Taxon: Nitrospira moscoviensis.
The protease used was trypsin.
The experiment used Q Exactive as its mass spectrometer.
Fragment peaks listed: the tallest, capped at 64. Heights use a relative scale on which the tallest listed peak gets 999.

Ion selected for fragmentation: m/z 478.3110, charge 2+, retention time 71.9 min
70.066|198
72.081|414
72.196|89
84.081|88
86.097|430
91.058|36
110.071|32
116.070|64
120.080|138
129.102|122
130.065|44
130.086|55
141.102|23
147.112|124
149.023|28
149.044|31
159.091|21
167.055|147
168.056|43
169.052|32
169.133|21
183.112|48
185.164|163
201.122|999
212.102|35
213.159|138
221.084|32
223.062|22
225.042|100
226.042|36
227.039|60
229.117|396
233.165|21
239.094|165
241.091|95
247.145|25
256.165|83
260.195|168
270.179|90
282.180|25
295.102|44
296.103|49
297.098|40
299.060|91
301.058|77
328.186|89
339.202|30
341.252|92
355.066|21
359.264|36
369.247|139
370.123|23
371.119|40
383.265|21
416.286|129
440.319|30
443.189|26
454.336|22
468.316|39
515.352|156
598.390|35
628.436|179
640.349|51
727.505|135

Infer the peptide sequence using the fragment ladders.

The precursor at m/z 478.3110 with charge 2+ has a neutral mass of 954.607 Da.

y series | from C-terminus | start H2O + H+ (19.018):
y1 147.112: +128.094 = K
y2 260.195: +113.083 = L/I
y3 359.264: +99.069 = V
y4 416.286: +57.022 = G
y5 515.352: +99.066 = V
y6 628.436: +113.084 = L/I
y7 727.505: +99.069 = V
Whole peptide (MH+) minus the last y ion: 228.11 = a gap that fits D + L/I, or E + V, or M + P (order open)

The b ions, taken from the N-terminus, build up from a proton (1.007):
b2 229.117: +228.110 = a gap that fits D + L/I, or E + V, or M + P (order open)
b3 328.186: +99.069 = V

That gives [228.110]VLVGVLK; these steps do not settle the rest. L = Leu or Ile.

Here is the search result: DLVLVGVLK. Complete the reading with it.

DL weighs 228.111, for the gap of 228.110.
Calculated mass 954.611 Da; observed 954.607 Da.

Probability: 99%
Explained peaks:
m/z 72.081: Imm-V
m/z 84.081: Imm-K-NH3
m/z 86.097: Imm-L/I
m/z 129.102: y1-H2O
m/z 130.086: y1-NH3
m/z 147.112: y1
m/z 185.164: internal-LV-CO
m/z 201.122: a2
m/z 213.159: internal-LV
m/z 229.117: b2
m/z 256.165: internal-VGV
m/z 260.195: y2
m/z 270.179: internal-LVG
m/z 328.186: b3
m/z 341.252: y3-H2O
m/z 359.264: y3
m/z 369.247: internal-VLVG
m/z 416.286: y4
m/z 515.352: y5
m/z 628.436: y6
m/z 727.505: y7